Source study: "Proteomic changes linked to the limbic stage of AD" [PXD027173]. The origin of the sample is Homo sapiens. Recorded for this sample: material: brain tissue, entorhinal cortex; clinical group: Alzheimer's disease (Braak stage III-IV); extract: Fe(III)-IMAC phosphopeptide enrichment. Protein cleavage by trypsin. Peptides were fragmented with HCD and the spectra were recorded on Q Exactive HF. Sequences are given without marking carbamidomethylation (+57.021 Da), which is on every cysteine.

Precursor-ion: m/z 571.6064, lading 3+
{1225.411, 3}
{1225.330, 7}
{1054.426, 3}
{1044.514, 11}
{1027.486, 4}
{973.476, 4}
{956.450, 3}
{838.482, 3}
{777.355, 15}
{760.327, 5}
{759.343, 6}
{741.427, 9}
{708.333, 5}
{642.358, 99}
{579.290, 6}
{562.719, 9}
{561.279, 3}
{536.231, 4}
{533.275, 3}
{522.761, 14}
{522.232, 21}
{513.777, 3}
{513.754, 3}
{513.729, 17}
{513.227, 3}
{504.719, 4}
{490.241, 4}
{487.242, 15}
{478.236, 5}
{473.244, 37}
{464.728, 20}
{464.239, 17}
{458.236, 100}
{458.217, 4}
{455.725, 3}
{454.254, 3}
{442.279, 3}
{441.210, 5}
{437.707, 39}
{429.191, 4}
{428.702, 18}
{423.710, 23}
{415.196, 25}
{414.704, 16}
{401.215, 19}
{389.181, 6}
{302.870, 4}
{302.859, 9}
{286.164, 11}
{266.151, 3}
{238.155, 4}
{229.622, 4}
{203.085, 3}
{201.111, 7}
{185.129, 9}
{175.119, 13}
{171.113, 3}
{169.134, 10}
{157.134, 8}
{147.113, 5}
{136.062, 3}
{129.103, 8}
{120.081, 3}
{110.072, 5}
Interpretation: QEHLAES(ph)PVALGPER
Conf.: 99%
Modified residues: phosphorylation on S7 | Chemical formula: C70H114N21O27P | Theoretical neutral mass: 1711.7931 Da | Precursor error: +2.5 ppm | Share of listed intensity explained: 57% | Bonds covered: 9 of 14 | Protein's organism: Homo sapiens
Fragment annotation: Imm-H at 110.072 | LA-CO internal at 157.134 | VA internal at 171.113 | y1 at 175.119 | LA internal at 185.129 | y3++ at 201.111 | y4++ at 229.622 | y5++ at 286.164 | b7-H3PO4++ at 389.181 | y3 at 401.215 | b8-H3PO4++ at 437.707 | y4-NH3 at 441.210 | y9-H3PO4++ at 454.254 | y4 at 458.236 | b9-H3PO4++ at 487.242 | b4-H2O at 490.241 | b10-H3PO4++ at 522.761 | b9++ at 536.231 | b5-H2O at 561.279 | b5 at 579.290 | y6 at 642.358 | b6 at 708.333 | y7 at 741.427 | b7-H3PO4 at 777.355 | y8 at 838.482 | b9-H3PO4 at 973.476 | b10-H3PO4 at 1044.514 | b9-NH3 at 1054.426